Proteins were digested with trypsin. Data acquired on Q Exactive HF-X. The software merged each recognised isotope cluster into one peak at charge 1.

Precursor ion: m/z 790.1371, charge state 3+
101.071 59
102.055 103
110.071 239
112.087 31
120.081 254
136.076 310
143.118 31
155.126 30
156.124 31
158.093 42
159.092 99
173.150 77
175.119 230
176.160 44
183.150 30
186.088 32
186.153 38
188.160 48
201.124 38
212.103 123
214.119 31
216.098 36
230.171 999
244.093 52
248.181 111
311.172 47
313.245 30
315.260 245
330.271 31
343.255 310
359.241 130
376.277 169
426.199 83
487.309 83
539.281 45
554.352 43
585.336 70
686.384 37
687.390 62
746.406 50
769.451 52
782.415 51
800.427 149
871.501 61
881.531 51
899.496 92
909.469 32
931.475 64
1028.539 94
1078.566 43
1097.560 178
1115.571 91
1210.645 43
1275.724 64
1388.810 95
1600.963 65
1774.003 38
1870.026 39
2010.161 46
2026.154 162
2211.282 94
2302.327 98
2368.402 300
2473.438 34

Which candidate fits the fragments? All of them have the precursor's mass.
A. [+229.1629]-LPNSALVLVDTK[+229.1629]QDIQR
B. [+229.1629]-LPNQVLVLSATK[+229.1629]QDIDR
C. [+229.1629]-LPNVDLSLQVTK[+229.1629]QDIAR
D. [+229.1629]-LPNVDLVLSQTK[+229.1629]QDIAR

It is D, [+229.1629]-LPNVDLVLSQTK[+229.1629]QDIAR. The matched b and y ions number 4 for A, 4 for B, 8 for C and 10 for D.

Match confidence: 99%
Marked peaks: y1 (175.119) | y3 (359.241) | y9 (1275.724) | y10 (1388.810) | y12 (1600.963) | y16 (2026.154) | b1 (343.255) | b3 (554.352) | b6 (881.531) | b14 (2010.161) | y1-NH3 (158.093) | a1 (315.260) | p (2368.402) | internal PNV (311.172) | internal PNVD (426.199) | internal PNVDL (539.281) | imm(Q) (101.071) | imm(R-NH3) (112.087) | cleaved tag (230.171)